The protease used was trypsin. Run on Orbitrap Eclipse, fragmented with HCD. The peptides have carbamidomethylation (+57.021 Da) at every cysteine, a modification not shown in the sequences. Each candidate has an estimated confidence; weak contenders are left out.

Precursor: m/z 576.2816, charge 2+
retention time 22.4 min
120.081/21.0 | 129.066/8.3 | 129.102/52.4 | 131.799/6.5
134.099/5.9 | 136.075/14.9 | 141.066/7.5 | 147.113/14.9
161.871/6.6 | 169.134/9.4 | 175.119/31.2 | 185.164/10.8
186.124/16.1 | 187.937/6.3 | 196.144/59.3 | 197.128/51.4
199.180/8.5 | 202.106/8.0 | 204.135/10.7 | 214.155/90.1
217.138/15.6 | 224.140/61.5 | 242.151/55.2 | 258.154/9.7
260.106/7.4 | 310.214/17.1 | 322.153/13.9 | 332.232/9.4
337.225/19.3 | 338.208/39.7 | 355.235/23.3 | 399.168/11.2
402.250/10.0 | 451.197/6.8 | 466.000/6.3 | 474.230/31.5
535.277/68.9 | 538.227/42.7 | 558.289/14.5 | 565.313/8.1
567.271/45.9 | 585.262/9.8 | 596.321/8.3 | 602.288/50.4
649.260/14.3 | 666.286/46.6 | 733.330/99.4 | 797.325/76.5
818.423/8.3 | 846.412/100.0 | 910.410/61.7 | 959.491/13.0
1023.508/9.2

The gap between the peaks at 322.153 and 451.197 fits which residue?
The separation is 129.044, consistent with glutamate (E) at residue mass 129.043.

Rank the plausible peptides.
QLIMQSEM(ox)R (high)

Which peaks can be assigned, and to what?
175.12 = y1 | 214.16 = a2 | 224.14 = b2-H2O | 242.15 = b2 | 258.15 = y2-CH4SO | 260.11 = internal MQ | 322.15 = y2 | 337.23 = b3-H2O | 338.21 = b3-NH3 | 355.24 = b3 | 399.17 = y6(2+) | 451.20 = y3 | 474.23 = y4-CH4SO | 538.23 = y4 | 567.27 = precursor-H2O(2+) | 596.32 = b5-H2O | 602.29 = y5-CH4SO | 649.26 = y5-NH3 | 666.29 = y5 | 733.33 = y6-CH4SO | 797.33 = y6 | 846.41 = y7-CH4SO | 910.41 = y7 | 959.49 = y8-CH4SO | 1023.51 = y8